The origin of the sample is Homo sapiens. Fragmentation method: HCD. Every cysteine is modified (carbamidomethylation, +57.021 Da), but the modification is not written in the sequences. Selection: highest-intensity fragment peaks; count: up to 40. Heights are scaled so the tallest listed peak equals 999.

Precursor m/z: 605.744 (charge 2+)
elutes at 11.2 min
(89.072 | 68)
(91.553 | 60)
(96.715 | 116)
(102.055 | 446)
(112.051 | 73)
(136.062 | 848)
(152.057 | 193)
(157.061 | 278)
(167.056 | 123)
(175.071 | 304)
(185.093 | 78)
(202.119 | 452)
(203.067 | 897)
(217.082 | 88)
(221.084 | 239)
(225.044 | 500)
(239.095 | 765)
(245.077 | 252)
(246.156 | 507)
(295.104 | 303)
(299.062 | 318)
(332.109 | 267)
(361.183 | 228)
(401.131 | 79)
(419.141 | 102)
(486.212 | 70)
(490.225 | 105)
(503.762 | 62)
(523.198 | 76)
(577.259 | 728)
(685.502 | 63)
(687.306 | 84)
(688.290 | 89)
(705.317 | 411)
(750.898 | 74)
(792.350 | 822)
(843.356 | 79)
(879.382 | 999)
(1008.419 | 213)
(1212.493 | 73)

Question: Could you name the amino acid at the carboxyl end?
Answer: Arginine, written R.

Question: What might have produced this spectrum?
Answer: SDESSQSEDAR
Probability correct: 99%
Other possibilities: nothing close

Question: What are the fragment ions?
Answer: 246.156 y2, 361.183 y3, 490.225 y4, 577.259 y5, 705.317 y6, 792.350 y7, 879.382 y8, 1008.419 y9, 203.067 b2, 332.109 b3, 419.141 b4, 687.306 y6-H2O, 688.290 y6-NH3, 401.131 b4-H2O, 175.071 a2, 217.082 internal ES, 245.077 internal DE, 102.055 Imm-E

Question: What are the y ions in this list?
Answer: y2, y3, y4, y5, y6, y7, y8 and y9.

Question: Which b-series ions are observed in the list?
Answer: b2, b3 and b4.